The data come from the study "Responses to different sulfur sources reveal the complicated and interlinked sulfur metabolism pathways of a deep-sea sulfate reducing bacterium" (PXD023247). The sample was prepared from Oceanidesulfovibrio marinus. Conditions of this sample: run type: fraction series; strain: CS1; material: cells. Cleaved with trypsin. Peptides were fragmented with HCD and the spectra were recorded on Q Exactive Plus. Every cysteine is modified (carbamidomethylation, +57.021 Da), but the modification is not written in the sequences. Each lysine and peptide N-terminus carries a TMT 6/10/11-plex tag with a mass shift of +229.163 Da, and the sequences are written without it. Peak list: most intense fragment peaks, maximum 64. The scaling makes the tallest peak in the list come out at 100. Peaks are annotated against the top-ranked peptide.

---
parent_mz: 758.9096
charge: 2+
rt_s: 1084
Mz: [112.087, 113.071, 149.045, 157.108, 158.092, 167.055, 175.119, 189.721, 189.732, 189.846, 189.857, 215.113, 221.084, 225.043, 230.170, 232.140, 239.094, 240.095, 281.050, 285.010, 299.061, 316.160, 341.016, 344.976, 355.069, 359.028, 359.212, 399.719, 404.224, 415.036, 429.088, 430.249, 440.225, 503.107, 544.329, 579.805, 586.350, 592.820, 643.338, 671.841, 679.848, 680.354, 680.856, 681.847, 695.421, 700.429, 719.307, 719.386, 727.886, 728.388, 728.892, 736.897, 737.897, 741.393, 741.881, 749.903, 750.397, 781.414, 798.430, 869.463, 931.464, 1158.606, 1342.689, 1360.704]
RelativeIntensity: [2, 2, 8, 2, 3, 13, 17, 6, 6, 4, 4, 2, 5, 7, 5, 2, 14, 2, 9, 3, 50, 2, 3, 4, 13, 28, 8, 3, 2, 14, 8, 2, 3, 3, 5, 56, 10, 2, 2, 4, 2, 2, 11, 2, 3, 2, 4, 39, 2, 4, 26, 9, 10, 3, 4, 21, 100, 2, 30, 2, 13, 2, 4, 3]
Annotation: 750.397: prec-NH3++, 579.805: y11++, 719.386: y7, 798.430: b5, 749.903: prec-H2O++, 175.119: y1, 931.464: y9, 586.350: b3, 359.212: b1, 230.170: intact tag, 1342.689: b11, 158.092: y1-NH3, 440.225: ARPD internal, 157.108: y1-H2O, 112.087: imm R-NH3, 592.820: b9++, 643.338: b10++, 232.140: y2, 430.249: b2, 404.224: y4, 316.160: y3-NH3, 1158.606: y11, 215.113: y2-NH3, 869.463: b6
Putative IDs:
* EARPDAIMATGR (0.99)
Modifications: only the fixed ones; Formula: C60[13C]4H110N19[15N]O20S; Precursor mass error: +1.1 ppm; Matched intensity: 52%; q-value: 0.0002